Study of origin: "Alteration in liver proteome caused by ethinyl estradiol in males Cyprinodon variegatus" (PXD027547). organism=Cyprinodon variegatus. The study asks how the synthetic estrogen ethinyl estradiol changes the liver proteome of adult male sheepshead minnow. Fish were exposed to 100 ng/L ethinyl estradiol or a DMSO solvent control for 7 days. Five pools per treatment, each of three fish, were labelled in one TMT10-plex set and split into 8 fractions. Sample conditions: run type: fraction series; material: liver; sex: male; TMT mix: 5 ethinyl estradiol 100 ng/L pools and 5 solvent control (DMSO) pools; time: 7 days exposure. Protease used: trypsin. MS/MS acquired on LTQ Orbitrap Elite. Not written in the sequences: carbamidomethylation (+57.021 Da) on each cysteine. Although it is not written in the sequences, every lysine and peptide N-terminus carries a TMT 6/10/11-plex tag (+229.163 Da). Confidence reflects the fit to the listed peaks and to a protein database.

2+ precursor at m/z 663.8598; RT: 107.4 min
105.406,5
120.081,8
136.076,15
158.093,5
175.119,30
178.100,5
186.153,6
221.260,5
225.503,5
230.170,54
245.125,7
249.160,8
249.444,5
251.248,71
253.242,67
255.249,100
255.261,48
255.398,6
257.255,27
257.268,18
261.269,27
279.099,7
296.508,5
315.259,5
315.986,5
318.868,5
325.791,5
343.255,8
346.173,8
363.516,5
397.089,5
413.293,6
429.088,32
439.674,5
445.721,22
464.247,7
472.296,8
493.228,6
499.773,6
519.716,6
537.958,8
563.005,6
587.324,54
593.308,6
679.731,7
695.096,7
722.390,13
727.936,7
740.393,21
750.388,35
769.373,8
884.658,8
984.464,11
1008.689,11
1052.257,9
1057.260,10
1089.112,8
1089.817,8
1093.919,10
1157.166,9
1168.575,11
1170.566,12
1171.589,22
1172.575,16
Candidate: LEDYITTSR
Probability: 0.99
Alternatives: none in contention
Calculated mass: 1325.7030 Da
Intensity explained: 29%
Cleavages seen: 6 of 8
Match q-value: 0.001
What each peak is:
- 136.076: Imm-Y
- 158.093: y1-NH3
- 175.119: y1
- 230.170: tag ion
- 245.125: y2-NH3
- 315.259: a1
- 343.255: b1
- 346.173: y3-NH3
- 464.247: y4
- 472.296: b2
- 493.228: internal DYIT
- 587.324: b3
- 722.390: y6-H2O
- 740.393: y6
- 750.388: b4
- 984.464: y8